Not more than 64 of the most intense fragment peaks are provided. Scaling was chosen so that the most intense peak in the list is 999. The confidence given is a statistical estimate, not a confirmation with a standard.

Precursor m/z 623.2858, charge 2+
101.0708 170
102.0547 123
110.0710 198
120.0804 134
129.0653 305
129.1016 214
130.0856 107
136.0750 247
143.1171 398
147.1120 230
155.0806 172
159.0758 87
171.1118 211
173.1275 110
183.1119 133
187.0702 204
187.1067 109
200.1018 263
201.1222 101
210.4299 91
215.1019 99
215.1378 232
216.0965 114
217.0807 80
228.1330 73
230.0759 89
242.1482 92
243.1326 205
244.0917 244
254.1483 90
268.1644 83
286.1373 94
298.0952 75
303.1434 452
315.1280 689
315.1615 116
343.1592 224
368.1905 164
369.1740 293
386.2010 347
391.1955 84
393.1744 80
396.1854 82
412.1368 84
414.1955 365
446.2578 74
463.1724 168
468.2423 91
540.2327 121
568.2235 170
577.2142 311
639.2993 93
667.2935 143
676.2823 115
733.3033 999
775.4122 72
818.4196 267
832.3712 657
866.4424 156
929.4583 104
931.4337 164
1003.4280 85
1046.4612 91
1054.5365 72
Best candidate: AGADVVGVNC[Carbamidomethyl]HF
Est. probability: 0.99
PTMs: carbamidomethylation on C10 | Molecular formula: C53H80N16O17S | Error: -3.0 ppm | Backbone bonds with an ion: 9 of 11 | Measured neutral mass: 1244.557 Da | Order not shown by the fragments: A1-G2, H11-F12
Fragment assignments: 101.0708 (a2); 110.0710 (H immonium); 120.0804 (F immonium); 129.0653 (b2); 159.0758 (int. AD-CO); 187.0702 (int. AD); 187.1067 (int. DV-CO); 200.1018 (b3); 215.1019 (int. DV); 244.0917 (int. GAD); 286.1373 (int. ADV); 298.0952 (int. C[Carbamidomethyl]H); 303.1434 (y2); 315.1280 (b4); 343.1592 (int. GADV); 386.2010 (a5); 396.1854 (b5-H2O); 412.1368 (int. NC[Carbamidomethyl]H); 414.1955 (b5); 463.1724 (y3); 577.2142 (y4); 676.2823 (y5); 733.3033 (y6); 832.3712 (y7); 931.4337 (y8); 1046.4612 (y9)

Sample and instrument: In terms of species, the sample is from Actinia fragacea. Recorded for this sample: extract: SDT buffer protein extract, trypsin digest. enzyme=trypsin. Acquired on Q Exactive HF with HCD.